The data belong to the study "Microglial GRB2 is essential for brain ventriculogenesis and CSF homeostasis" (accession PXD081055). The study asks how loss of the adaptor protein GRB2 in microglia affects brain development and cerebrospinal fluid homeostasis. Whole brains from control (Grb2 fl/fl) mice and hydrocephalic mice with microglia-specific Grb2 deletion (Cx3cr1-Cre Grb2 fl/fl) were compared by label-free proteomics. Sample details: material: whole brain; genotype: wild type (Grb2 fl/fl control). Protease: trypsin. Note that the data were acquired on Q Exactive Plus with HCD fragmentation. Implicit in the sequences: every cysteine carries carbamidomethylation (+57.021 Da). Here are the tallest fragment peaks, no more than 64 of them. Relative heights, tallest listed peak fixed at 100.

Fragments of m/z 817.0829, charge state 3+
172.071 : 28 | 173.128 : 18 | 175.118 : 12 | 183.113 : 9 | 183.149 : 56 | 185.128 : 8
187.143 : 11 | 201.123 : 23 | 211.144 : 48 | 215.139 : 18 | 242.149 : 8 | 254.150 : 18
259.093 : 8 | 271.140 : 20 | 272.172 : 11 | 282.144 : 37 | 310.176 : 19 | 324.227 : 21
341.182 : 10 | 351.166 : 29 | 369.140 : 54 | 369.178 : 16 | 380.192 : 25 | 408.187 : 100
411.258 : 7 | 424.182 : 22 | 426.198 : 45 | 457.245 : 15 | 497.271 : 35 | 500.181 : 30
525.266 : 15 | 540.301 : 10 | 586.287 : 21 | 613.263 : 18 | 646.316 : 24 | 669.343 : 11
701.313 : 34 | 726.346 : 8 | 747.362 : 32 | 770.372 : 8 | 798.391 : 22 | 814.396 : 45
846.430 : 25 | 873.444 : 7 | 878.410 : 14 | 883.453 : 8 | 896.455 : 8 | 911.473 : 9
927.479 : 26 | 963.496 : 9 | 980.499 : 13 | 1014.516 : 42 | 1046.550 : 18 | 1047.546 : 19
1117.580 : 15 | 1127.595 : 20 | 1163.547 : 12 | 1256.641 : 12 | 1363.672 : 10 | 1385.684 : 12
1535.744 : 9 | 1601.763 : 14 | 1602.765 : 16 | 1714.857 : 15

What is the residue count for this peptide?
22 residues long.

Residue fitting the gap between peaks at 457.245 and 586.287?
Peak-to-peak difference 129.042; matches glutamate (E), residue mass 129.043.

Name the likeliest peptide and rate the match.
[-17.0265]-QGLSGVPILSEEELSLLDEFYK 0.99

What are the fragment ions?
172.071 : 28 [n/a] | 173.128 : 18 [internal LS-CO] | 175.118 : 12 [n/a] | 183.113 : 9 [internal LS-H2O] | 183.149 : 56 [internal PI-CO] | 185.128 : 8 [n/a]
187.143 : 11 [n/a] | 201.123 : 23 [internal LS] | 211.144 : 48 [internal PI] | 215.139 : 18 [n/a] | 242.149 : 8 [n/a] | 254.150 : 18 [a3]
259.093 : 8 [internal EE] | 271.140 : 20 [n/a] | 272.172 : 11 [n/a] | 282.144 : 37 [b3] | 310.176 : 19 [y2] | 324.227 : 21 [internal PIL]
341.182 : 10 [a4] | 351.166 : 29 [n/a] | 369.140 : 54 [n/a] | 369.178 : 16 [b4] | 380.192 : 25 [n/a] | 408.187 : 100 [b5-H2O]
411.258 : 7 [internal PILS] | 424.182 : 22 [n/a] | 426.198 : 45 [b5] | 457.245 : 15 [y3] | 497.271 : 35 [a6] | 500.181 : 30 [n/a]
525.266 : 15 [b6] | 540.301 : 10 [internal PILSE] | 586.287 : 21 [y4] | 613.263 : 18 [n/a] | 646.316 : 24 [n/a] | 669.343 : 11 [internal PILSEE]
701.313 : 34 [y5] | 726.346 : 8 [n/a] | 747.362 : 32 [n/a] | 770.372 : 8 [n/a] | 798.391 : 22 [n/a] | 814.396 : 45 [y6]
846.430 : 25 [n/a] | 873.444 : 7 [n/a] | 878.410 : 14 [n/a] | 883.453 : 8 [n/a] | 896.455 : 8 [n/a] | 911.473 : 9 [n/a]
927.479 : 26 [y7] | 963.496 : 9 [n/a] | 980.499 : 13 [n/a] | 1014.516 : 42 [y8] | 1046.550 : 18 [b11-H2O] | 1047.546 : 19 [b11-NH3]
1117.580 : 15 [n/a] | 1127.595 : 20 [y9] | 1163.547 : 12 [n/a] | 1256.641 : 12 [y10] | 1363.672 : 10 [n/a] | 1385.684 : 12 [y11]
1535.744 : 9 [n/a] | 1601.763 : 14 [y13] | 1602.765 : 16 [y13 iso1] | 1714.857 : 15 [y14]